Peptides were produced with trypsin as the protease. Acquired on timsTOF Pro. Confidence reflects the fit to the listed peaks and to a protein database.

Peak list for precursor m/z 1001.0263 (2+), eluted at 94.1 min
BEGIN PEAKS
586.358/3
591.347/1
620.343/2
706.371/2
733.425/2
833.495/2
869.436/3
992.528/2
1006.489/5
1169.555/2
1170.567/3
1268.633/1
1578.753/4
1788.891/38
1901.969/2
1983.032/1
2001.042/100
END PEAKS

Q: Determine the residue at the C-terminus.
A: R = arginine.

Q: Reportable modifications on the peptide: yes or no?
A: The answer is no.

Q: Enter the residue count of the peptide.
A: The peptide is 16 residues long.

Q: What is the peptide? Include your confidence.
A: VLPIYFVYHYLETTSR
Estimated probability: 0.99

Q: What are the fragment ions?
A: 586.358 is b5 | 620.343 is int PIYFV | 706.371 is y6 | 733.425 is b6 | 869.436 is y7 | 1006.489 is y8 | 1169.555 is y9 | 1268.633 is y10 | 1578.753 is y12 | 1788.891 is y14 | 1901.969 is y15 | 2001.042 is prec

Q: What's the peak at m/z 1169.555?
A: The m/z 1169.555 peak is y9, meaning the last 9 residues (YHYLETTSR), charge 1+.

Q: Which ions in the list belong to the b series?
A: b5 and b6.

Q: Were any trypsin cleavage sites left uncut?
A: No, none.

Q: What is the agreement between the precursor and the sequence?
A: Error in ppm: -1.3 (calculated m/z 1001.0277).